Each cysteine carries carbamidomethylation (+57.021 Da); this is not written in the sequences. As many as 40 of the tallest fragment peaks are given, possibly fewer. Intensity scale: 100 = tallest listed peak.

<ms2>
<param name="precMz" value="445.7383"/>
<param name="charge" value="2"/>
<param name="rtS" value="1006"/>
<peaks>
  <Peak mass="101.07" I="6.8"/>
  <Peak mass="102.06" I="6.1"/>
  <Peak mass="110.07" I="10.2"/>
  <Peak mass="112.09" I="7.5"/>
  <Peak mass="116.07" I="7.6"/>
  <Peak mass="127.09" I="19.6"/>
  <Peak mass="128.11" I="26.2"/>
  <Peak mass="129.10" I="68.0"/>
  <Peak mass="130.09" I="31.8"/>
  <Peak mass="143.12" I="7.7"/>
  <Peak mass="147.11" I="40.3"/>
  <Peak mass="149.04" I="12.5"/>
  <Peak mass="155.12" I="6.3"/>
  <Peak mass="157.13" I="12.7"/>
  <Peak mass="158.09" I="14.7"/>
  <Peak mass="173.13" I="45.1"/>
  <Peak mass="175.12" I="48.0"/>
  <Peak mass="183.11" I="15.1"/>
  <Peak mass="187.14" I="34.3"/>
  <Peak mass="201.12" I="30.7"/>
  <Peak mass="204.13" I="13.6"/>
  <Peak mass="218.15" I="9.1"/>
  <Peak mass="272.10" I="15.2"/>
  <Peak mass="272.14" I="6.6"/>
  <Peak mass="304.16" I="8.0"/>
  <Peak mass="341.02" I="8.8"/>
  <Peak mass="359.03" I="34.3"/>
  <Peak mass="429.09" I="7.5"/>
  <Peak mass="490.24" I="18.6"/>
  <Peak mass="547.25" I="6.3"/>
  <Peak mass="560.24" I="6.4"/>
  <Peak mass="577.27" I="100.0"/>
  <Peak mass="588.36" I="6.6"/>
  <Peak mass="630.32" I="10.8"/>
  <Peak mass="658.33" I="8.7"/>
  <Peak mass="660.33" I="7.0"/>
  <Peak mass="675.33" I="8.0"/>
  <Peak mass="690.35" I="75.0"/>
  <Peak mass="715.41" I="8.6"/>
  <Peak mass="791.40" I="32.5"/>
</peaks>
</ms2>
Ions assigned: 175.12 [y1]; 490.24 [y4]; 577.27 [y5]; 690.35 [y6]; 791.40 [y7]; 201.12 [b2]; 158.09 [y1-NH3]; 272.14 [y2-NH3]; 560.24 [y5-NH3]; 183.11 [b2-H2O]; 173.13 [a2]; 112.09 [R-NH3 immonium]
Best match: VTISSNNR, high
Modified residues: none
Molecular formula: C35H63N13O14
Share of listed intensity explained: 47%
Source protein: Cytokine receptor-like factor 3 (CRLF3, Q8IUI8)
Protein positions: 404-411
Neutral mass: 889.462 Da
Residues whose order the peaks leave open: S5-N7

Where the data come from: The sample is from Homo sapiens. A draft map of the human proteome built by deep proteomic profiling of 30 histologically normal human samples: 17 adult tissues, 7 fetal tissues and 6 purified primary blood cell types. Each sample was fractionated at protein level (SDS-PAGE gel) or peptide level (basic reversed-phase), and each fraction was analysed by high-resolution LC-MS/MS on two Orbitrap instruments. Experimental condition: clinical group: histologically normal; time: adult; material: monocytes; extract: SDS-PAGE gel protein fractionation; method: gel fractionation, LTQ Orbitrap Velos; fraction: 24. Protease for the digest: trypsin. The fragmentation method was HCD.